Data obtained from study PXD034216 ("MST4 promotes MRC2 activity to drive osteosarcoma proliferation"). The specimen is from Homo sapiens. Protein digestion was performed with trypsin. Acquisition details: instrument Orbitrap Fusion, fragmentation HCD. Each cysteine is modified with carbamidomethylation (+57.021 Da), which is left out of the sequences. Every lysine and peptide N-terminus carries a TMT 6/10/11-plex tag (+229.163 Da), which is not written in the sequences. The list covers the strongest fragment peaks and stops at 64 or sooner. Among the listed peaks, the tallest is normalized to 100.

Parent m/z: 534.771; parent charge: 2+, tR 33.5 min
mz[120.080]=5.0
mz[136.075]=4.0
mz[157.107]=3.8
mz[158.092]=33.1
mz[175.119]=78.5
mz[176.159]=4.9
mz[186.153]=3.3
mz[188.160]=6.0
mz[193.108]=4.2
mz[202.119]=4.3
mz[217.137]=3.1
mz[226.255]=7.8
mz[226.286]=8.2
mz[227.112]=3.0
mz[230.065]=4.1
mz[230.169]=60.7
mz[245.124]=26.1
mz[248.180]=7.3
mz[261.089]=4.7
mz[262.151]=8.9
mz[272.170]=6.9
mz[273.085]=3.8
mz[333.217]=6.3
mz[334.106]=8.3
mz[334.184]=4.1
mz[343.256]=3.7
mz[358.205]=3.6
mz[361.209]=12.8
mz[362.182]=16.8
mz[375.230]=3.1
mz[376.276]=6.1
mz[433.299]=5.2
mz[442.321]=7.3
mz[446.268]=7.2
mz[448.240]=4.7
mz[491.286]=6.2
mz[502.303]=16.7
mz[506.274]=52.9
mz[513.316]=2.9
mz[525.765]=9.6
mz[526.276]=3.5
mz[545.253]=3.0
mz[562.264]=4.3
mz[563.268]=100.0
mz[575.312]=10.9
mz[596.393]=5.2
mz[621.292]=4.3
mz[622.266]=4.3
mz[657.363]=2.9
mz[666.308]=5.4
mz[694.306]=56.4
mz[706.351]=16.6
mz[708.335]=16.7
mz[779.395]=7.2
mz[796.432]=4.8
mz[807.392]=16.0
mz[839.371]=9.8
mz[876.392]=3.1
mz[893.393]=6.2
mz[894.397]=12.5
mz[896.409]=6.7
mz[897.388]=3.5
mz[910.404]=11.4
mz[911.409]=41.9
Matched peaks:
175.119 y1 +R
262.151 y2 +S
375.230 y3 +L
506.274 y4 +M
621.292 y5 +D
708.335 y6 +S
361.209 b1 +M
448.240 b2 +S
563.268 b3 +D
694.306 b4 +M
807.392 b5 +L
157.107 y1-H2O
158.092 y1-NH3
245.124 y2-NH3
358.205 y3-NH3
545.253 b3-H2O
333.217 a1
666.308 a4
779.395 a5
525.765 prec-H2O++
334.106 int SDM
230.169 whole tag
Sequence: MSDMLSR
Assignment confidence: 0.99
Not ruled out: none
Modifications: only the fixed ones; Calculated monoisotopic mass: 1067.5306 Da; Intensity explained: 63%; Bond coverage: 6 of 6; Observed mass: 1067.527 Da